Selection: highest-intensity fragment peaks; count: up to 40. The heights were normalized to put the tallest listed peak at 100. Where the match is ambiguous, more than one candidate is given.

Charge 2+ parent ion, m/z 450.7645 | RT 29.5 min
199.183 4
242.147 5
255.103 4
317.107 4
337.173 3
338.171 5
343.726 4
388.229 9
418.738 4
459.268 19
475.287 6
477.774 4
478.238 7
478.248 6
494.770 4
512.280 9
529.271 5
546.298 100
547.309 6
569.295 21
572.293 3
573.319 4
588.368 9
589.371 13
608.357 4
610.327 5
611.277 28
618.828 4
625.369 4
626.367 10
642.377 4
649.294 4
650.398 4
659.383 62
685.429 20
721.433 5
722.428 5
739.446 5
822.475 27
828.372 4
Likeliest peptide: AGIISAVNR, confident, 98%
Formula: C38H69N13O12
Explained intensity: 44%
Neutral mass: 899.514 Da
Order not shown by the fragments: A1-I3, V7-R9
Ions assigned: 242.147 b_3, 388.229 y_3, 459.268 y_4, 529.271 y_5-NH3, 546.298 y_5, 659.383 y_6

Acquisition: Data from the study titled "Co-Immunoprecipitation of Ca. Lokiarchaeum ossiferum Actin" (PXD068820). The sample comes from Candidatus Lokiarchaeum ossiferum. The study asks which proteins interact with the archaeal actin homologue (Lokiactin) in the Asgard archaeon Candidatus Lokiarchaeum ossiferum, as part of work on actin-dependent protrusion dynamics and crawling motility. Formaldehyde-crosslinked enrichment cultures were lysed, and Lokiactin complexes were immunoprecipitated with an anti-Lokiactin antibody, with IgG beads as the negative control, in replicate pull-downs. Digestion enzyme: trypsin. Acquisition was done on timsTOF HT.